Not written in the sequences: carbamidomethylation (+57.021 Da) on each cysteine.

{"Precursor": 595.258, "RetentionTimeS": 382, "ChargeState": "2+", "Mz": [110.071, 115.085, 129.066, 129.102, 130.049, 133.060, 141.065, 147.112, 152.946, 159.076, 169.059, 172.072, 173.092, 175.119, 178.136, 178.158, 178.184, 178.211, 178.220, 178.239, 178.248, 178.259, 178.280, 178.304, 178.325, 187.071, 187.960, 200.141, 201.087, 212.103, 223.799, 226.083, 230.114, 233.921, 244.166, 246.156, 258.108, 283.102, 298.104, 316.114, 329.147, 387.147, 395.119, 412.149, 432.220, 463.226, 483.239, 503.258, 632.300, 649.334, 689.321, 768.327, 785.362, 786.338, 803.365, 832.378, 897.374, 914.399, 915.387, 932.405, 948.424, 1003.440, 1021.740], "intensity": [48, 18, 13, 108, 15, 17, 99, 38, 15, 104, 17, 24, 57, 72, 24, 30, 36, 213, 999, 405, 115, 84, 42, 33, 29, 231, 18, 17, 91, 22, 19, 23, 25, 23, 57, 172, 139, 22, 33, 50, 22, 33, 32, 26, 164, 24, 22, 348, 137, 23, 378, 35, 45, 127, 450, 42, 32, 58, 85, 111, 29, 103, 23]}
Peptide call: ADAENGEAGEAR
Estimated probability: 0.99
PTMs: none; Chemical formula: C45H72N16O22; Calculated mass: 1188.5007 Da; Matched intensity: 51%; Order not fixed by the main ion series: A1-D2, G9-E10
Peaks accounted for:
803.365 → y8
689.321 → y7
503.258 → y5
187.071 → b2
246.156 → y2
432.220 → y4
258.108 → b3
632.300 → y6
786.338 → y8-17
932.405 → y9
159.076 → a2
1003.440 → y10
201.087 → int AE
915.387 → y9-17
175.119 → y1
914.399 → y9-18
173.092 → int AE-28
316.114 → int DAE
387.147 → b4
298.104 → int DAE-18
230.114 → a3
172.072 → int NG
329.147 → int AGEA
169.059 → b2-18
129.066 → int AG

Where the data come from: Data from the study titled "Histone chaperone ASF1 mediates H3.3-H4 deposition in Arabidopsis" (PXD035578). The sample is from Arabidopsis thaliana. Recorded for this sample: strain: Col-0; method: IP-MS, 140 min gradient, Orbitrap. Digestion of the proteins employed trypsin. Which fragmentation method? HCD.